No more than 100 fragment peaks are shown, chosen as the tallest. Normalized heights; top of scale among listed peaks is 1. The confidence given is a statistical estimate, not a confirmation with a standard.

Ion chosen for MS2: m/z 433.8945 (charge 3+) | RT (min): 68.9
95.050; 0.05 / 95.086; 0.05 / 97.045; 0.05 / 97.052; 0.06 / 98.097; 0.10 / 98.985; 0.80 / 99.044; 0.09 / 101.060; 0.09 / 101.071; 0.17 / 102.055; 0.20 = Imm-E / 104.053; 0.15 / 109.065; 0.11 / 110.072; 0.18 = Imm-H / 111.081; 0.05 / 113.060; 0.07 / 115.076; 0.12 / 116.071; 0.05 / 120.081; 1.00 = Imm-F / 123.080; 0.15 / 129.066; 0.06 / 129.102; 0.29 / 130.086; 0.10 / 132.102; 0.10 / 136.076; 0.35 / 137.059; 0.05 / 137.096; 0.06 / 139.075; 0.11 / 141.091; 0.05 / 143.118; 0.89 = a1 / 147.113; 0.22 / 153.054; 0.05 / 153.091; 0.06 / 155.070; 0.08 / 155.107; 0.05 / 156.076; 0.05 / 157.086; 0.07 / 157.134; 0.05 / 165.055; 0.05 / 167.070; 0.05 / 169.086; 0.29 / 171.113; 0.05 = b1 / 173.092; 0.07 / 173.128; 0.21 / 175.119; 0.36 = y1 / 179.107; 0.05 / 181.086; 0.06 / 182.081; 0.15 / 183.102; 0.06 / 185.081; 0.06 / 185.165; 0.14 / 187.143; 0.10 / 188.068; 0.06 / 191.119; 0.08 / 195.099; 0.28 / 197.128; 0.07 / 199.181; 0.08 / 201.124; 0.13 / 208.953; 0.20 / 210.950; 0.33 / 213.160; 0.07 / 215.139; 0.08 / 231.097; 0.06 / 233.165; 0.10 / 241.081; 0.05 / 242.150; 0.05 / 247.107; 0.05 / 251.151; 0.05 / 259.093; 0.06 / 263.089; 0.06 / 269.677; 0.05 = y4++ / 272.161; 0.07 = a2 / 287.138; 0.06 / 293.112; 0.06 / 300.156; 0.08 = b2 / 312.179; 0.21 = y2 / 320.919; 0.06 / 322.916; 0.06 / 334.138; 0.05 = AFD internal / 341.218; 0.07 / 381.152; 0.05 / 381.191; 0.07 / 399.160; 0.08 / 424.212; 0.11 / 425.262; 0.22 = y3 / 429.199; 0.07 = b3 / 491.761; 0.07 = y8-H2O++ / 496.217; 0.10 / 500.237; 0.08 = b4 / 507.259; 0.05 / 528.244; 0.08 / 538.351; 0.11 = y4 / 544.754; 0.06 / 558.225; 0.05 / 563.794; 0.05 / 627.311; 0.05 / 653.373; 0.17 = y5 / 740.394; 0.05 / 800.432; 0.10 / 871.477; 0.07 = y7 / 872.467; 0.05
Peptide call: (+57.02)-IEEAFDLLHR (75%); alternatively IE(+57.02)EAFDLLHR (10%)
Protein match: pyruvate dehydrogenase (NADP(+)) (GL50803_00114609, E2RTZ1)
Location: 250-259

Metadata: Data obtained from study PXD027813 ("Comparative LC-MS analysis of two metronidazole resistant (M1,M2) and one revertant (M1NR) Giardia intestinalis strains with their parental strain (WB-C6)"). The sample derives from Giardia lamblia ATCC 50803. Proteomic comparison of two UV-mutagenesis-derived, in vitro selected metronidazole-resistant Giardia intestinalis lines (M1, M2) and a spontaneous sensitive revertant (M1NR) with their parental line WB-C6, to find changes underlying metronidazole resistance. Four replicates per line were grown without metronidazole; M1 was also grown with 20 µM metronidazole. Experimental condition: material: trophozoite cells; medium: TYI-S-33; strain: WB-C6; genotype: parental, metronidazole sensitive. enzyme=trypsin. Instrument = Q Exactive Plus; fragmentation = HCD.